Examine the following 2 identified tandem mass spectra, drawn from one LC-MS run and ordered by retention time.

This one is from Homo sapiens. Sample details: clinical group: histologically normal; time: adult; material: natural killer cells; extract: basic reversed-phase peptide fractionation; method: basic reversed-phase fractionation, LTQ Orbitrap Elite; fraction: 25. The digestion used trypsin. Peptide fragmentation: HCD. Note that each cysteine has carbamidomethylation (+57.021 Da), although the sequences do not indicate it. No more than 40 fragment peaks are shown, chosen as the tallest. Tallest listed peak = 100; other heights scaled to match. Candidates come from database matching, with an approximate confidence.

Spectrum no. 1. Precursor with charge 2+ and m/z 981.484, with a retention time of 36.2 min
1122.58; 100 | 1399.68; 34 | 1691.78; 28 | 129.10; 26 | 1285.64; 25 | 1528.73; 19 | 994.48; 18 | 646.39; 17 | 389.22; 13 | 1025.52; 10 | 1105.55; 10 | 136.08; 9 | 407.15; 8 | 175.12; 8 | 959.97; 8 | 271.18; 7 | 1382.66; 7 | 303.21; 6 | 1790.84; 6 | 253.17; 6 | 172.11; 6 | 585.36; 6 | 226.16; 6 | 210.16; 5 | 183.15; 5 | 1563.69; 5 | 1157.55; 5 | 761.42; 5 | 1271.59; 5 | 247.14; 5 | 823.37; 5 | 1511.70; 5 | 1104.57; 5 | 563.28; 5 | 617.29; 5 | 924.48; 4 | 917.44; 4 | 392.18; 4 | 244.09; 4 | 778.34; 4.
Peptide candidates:
1. [Carbamyl]-KVYENYPTYDLTERK | 99%
Peak labels: {"y1-H2O": 129.10, "Imm-Y": 136.08, "b1": 172.11, "int EN": 244.09, "b2-H2O": 253.17, "b2": 271.18, "y2": 303.21, "int VYE": 392.18, "int YEN": 407.15, "b4": 563.28, "y5": 646.39, "y6": 761.42, "b6-NH3": 823.37, "y7": 924.48, "y8": 1025.52, "y9-H2O": 1104.57, "y9-NH3": 1105.55, "y9": 1122.58, "y10": 1285.64, "y11-NH3": 1382.66, "y11": 1399.68, "y12-NH3": 1511.70, "y12": 1528.73, "y13": 1691.78, "y14": 1790.84}

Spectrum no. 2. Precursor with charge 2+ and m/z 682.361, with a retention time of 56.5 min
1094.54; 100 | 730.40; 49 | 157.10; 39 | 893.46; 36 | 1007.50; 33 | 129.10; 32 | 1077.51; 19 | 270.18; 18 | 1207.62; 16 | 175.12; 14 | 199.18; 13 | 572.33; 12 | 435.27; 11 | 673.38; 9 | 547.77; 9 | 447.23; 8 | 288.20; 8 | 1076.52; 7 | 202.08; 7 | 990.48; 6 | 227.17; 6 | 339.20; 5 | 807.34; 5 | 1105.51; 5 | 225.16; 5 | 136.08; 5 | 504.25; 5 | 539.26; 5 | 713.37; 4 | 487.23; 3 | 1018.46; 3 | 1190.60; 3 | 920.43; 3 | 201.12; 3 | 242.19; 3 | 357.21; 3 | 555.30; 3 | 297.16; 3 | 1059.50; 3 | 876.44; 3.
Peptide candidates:
1. [Carbamyl]-LISNYGTHFIR | 99%
Peak labels: {"a1": 129.10, "Imm-Y": 136.08, "b1": 157.10, "y1": 175.12, "int IS": 201.12, "int SN": 202.08, "a2": 242.19, "b2": 270.18, "y2": 288.20, "b3-H2O": 339.20, "b3": 357.21, "y3": 435.27, "y7++": 447.23, "y8++": 504.25, "y9-NH3++": 539.26, "y9++": 547.77, "y4-NH3": 555.30, "y4": 572.33, "y5": 673.38, "y6-NH3": 713.37, "y6": 730.40, "y7-NH3": 876.44, "y7": 893.46, "y8-NH3": 990.48, "y8": 1007.50, "b9": 1076.52, "y9-NH3": 1077.51, "y9": 1094.54, "y10-NH3": 1190.60, "y10": 1207.62}